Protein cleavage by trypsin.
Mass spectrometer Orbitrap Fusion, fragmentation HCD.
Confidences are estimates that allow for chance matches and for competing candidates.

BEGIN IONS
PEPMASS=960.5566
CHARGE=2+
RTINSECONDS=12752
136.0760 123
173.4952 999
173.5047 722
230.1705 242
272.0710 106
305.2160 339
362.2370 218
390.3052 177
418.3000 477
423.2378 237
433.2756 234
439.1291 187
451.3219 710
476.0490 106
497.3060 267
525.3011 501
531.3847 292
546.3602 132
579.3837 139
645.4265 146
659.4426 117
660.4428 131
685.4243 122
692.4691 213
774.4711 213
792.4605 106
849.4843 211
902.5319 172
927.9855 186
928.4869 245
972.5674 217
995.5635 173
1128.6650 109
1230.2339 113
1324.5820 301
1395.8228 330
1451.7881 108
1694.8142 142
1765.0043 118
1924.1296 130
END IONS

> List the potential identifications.
[+304.2071]-GYPGLGVSSLSFK[+304.2071] (99%)

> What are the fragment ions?
y1 (451.3219); b2 (525.3011); cleaved tag (305.2160); y11 (1395.8228); a2 (497.3060); b1 (362.2370); y6 (972.5674); b6 (849.4843); Imm-Y (136.0760); y3 (685.4243); y8 (1128.6650); b12-H2O (1451.7881); b5 (792.4605)